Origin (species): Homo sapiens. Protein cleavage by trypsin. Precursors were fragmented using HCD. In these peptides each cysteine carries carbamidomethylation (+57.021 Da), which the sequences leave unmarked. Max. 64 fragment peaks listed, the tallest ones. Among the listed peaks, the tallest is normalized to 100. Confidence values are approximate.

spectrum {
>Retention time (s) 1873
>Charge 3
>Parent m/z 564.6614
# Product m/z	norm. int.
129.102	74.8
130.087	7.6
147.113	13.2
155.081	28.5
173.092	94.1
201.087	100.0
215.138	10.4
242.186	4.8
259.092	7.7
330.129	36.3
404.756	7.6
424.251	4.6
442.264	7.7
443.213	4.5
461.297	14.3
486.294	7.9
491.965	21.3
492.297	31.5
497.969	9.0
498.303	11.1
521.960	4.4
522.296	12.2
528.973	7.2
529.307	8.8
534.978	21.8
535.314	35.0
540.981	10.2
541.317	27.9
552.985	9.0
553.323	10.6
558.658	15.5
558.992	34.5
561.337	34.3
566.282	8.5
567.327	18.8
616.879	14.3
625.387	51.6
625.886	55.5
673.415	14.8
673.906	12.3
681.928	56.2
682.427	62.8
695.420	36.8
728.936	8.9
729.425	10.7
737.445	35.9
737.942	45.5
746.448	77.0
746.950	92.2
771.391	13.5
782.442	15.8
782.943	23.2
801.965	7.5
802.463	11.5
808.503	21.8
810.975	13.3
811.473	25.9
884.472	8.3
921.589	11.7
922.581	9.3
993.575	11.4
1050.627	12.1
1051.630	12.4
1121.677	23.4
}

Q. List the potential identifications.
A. AEELKAELLKRYTK
Conf.: very high, 99%
Runners-up: none close

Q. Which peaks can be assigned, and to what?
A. y1-18 at 129.102 | y1-17 at 130.087 | y1 at 147.113 | a2 at 173.092 | b2 at 201.087 | int. LK at 242.186 | int. EE at 259.092 | b3 at 330.129 | y6^2 at 404.756 | int. ELKA at 442.264 | b4 at 443.213 | y7^2 at 461.297 | y12^3 at 497.969 | y12^3+i at 498.303 | y13^3 at 540.981 | p-18^3 at 558.658 | y9^2 at 561.337 | y4 at 567.327 | y10^2 at 625.387 | y10^2+i at 625.886 | y11-17^2 at 673.415 | y11^2 at 681.928 | y11^2+i at 682.427 | y5 at 695.420 | y12-18^2 at 737.445 | y12-17^2 at 737.942 | y12^2 at 746.448 | y12^2+i at 746.950 | b7 at 771.391 | y13-18^2 at 801.965 | y13-17^2 at 802.463 | y6 at 808.503 | y13^2 at 810.975 | y13^2+i at 811.473 | b8 at 884.472 | y7 at 921.589 | y8 at 1050.627 | y8+i at 1051.630 | y9 at 1121.677